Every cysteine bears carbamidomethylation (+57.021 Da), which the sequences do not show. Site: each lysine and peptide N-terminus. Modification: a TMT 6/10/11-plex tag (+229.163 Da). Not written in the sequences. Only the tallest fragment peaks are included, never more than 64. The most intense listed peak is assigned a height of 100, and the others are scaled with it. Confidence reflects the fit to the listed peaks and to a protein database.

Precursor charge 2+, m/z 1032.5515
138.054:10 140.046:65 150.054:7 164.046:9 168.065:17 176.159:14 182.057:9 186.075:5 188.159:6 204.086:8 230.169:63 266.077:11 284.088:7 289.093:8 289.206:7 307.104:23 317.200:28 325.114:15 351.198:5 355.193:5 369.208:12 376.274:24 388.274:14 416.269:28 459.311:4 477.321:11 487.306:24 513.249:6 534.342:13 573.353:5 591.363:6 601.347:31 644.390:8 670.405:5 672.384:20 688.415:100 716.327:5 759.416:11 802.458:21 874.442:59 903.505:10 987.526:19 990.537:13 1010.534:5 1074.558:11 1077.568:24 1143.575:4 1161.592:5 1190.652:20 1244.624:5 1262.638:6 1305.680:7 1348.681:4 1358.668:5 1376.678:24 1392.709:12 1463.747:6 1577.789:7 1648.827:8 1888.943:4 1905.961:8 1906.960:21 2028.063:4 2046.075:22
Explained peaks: whole tag at 230.17, a1 at 289.21, b1 at 317.20, y1 at 376.27, a2 at 388.27, b2 at 416.27, a3 at 459.31, y2 at 477.32, b3 at 487.31, y3 at 534.34, y4-H2O at 573.35, y4 at 591.36, b4 at 601.35, a5 at 644.39, y5-H2O at 670.41, b5 at 672.38, y5 at 688.42, b6 at 759.42, y6 at 802.46, b7 at 874.44, y7 at 903.51, b8 at 987.53, y8 at 990.54, b9 at 1074.56, y9 at 1077.57, b10-H2O at 1143.58, b10 at 1161.59, y10 at 1190.65, b11-H2O at 1244.62, b11 at 1262.64, y11 at 1305.68, a12 at 1348.68, b12-H2O at 1358.67, b12 at 1376.68, y12 at 1392.71, y13 at 1463.75, y14 at 1577.79, y15 at 1648.83
Interpretation: SVANASDISSTNPGGTK (confidence 99%)
Mods: only the fixed ones
Formula: C80[13C]8H148N22[15N]2O32
Error: -0.8 ppm
Protein: Serine/threonine protein phosphatase 2A regulatory subunit (NEMVEDRAFT_v1g159439, A7RJB0)
Species: Nematostella vectensis

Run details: The biological source of the sample is Nematostella vectensis. Experimental condition: material: decellularized mesoglea (extracellular matrix). Enzyme: trypsin. Which instrument? Q Exactive.